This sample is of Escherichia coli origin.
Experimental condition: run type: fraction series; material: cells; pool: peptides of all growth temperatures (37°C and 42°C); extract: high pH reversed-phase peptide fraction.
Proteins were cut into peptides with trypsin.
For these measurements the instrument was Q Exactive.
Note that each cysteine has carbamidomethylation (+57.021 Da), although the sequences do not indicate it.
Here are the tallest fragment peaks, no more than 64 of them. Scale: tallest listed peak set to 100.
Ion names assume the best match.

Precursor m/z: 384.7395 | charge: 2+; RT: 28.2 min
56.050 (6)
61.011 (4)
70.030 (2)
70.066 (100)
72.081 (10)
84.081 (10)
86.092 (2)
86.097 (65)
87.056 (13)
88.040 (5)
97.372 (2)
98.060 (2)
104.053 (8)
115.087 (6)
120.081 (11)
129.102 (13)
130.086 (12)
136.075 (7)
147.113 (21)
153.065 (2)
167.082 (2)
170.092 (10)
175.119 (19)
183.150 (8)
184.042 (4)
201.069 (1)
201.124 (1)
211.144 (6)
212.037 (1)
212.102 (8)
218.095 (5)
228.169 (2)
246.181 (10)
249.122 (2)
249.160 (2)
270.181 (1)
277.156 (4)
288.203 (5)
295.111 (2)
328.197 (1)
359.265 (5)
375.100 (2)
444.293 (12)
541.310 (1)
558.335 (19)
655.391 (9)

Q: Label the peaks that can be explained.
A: 70.066 imm. P, 72.081 imm. V, 86.097 imm. L/I, 87.056 imm. N, 175.119 y1, 183.150 a2, 211.144 b2, 212.102 int(PN), 270.181 int(GVL), 288.203 y2, 328.197 y6^2, 444.293 y4, 541.310 y5-NH3, 558.335 y5, 655.391 y6

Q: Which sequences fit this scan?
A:
  LPNGVLR	high, 99%

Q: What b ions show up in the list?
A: b2.

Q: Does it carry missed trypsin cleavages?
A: No missed cleavages.